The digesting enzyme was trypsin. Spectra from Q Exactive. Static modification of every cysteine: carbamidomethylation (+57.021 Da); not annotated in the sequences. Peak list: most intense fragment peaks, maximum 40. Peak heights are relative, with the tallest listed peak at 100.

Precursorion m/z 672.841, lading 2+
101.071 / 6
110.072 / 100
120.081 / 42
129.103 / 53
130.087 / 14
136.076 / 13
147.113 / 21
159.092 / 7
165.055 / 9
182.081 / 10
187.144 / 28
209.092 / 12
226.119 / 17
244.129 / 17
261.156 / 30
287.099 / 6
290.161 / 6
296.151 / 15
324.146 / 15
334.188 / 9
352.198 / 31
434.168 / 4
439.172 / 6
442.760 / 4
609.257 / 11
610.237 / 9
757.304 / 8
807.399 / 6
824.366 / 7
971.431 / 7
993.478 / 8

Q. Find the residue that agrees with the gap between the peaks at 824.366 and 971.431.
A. Subtraction gives 147.065, which matches the residue mass of phenylalanine (F) (147.068).

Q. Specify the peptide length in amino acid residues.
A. The peptide is 11 residues long.

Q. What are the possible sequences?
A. TIHWDGNFINK 99%

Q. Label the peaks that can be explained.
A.
147.113	y1
261.156	y2
807.399	y7
993.478	y8
352.198	b3
824.366	b7
971.431	b8
129.103	y1-H2O
130.087	y1-NH3
244.129	y2-NH3
334.188	b3-H2O
187.144	a2
287.099	internal-DGN
296.151	internal-HW-CO
324.146	internal-HW
434.168	internal-DGNF
439.172	internal-HWD
110.072	immonium H
120.081	immonium F
159.092	immonium W

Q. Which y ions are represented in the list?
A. y1, y2, y7 and y8.